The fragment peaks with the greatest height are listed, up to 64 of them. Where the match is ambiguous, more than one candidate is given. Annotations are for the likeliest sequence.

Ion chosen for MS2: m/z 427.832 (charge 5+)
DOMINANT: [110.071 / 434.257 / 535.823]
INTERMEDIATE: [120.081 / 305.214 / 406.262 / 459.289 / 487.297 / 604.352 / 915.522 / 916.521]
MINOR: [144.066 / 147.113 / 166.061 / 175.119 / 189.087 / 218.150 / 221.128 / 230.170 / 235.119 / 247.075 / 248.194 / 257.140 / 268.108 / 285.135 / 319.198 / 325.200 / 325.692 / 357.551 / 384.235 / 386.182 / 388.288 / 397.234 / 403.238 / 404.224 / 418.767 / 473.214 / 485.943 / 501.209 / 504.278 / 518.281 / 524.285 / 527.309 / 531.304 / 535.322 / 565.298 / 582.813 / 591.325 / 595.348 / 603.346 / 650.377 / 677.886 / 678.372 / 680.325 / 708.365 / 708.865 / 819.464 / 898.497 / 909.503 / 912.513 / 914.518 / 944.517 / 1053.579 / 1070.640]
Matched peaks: y1 +R at 175.119, y3 +QT at 404.224, y4(2+) +K[TMTpro] at 418.767, y5(2+) +H at 487.297, y5(3+) at 325.200, y6 +P at 1070.640, y6(2+) at 535.823, y6(3+) at 357.551, y7(2+) +H at 604.352, y7(3+) at 403.238, y8(2+) +F at 677.886, y9(3+) +T at 485.943, y10(3+) +D at 524.285, b1 +[TMTpro]-E at 434.257, b2 +M at 565.298, b3 +D at 680.325, y6-NH3(2+) at 527.309, y7-H2O(2+) at 595.348, a1 at 406.262, internal HP at 235.119, internal MD at 247.075, internal FH-CO at 257.140, internal FH at 285.135, internal TFH at 386.182, internal DTFH at 501.209, H immonium at 110.071, F immonium at 120.081, whole tag at 305.214
Best match: [TMTpro]-EMDTFHPHK[TMTpro]QTR
Certainty: confident
Modified residues: a TMTpro tag on the N-terminus and a TMTpro tag on K9; Chemical formula: C81[13C]14H149N23[15N]4O26S; Monoisotopic mass: 2134.1239 Da; Backbone bonds with an ion: 10 of 11; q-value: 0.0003; Taxon: Mus musculus; Neutral mass: 2134.124 Da; Order not fixed by the main ion series: Q10-T11

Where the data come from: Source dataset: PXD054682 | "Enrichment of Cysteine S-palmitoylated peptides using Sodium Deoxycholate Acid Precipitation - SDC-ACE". The study covers Acyrthosiphon pisum and Mus musculus. The sample: material: tissue membrane protein fraction (pooled TMT mix of six tissues); tmt channels: kidney, heart, brain, liver, brown adipose tissue, white adipose tissue (2 replicates each), tissue mixture; extract: SDC-ACE enriched de-palmitoylated peptides; method: TMTpro labelling, high pH RP fractionation, Orbitrap Exploris 480, HCD; fraction: high pH fraction 05. Peptides were generated by digestion with trypsin. Fragmentation = HCD.